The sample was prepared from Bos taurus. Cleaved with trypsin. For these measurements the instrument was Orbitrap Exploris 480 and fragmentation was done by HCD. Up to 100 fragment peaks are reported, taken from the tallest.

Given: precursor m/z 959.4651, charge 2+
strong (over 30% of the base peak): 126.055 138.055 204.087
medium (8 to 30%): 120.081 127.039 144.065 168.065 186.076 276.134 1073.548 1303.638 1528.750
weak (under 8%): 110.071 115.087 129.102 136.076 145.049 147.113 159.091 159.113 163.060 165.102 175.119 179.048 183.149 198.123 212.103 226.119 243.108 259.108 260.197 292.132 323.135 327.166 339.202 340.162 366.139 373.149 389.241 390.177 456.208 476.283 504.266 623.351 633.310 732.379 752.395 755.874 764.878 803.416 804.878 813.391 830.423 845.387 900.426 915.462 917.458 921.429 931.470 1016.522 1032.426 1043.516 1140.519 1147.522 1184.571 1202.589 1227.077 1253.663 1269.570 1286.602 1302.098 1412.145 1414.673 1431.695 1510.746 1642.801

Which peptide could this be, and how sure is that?
FQNPQTEGVNAVEDEIK
ID confidence: 0.99

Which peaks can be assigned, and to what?
120.081 -> imm F, 276.134 -> b2, 1528.750 -> y14, 1073.548 -> y10, 1303.638 -> y12, 917.458 -> y8, 764.878 -> y14²⁺, 1202.589 -> y11, 633.310 -> y5, 390.177 -> b3, 259.108 -> b2-NH3, 1642.801 -> y15, 147.113 -> y1, 803.416 -> y7, 732.379 -> y6, 504.266 -> y4, 755.874 -> y14-H2O²⁺, 129.102 -> y1-H2O, 327.166 -> internal-PQT, 260.197 -> y2, 1431.695 -> y13, 1510.746 -> y14-H2O, 340.162 -> internal-QNP, 373.149 -> b3-NH3, 456.208 -> internal-PQTE, 1016.522 -> y9, 845.387 -> b7, 1286.602 -> y12-NH3, 389.241 -> y3, 900.426 -> y8-NH3, 1184.571 -> y11-H2O, 813.391 -> y15-NH3²⁺

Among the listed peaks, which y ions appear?
y1, y2, y3, y4, y5, y6, y7, y8, y9, y10, y11, y12, y13, y14 and y15.

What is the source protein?
AP2-associated protein kinase 1 (AAK1, F1MH24), residues 202 to 218.

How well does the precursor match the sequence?
Theoretical m/z = 959.4631, thus error = +2.1 ppm.

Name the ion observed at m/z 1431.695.
The annotation at m/z 1431.695 is y13, which stands for the last 13 residues (QTEGVNAVEDEIK), charge 1+.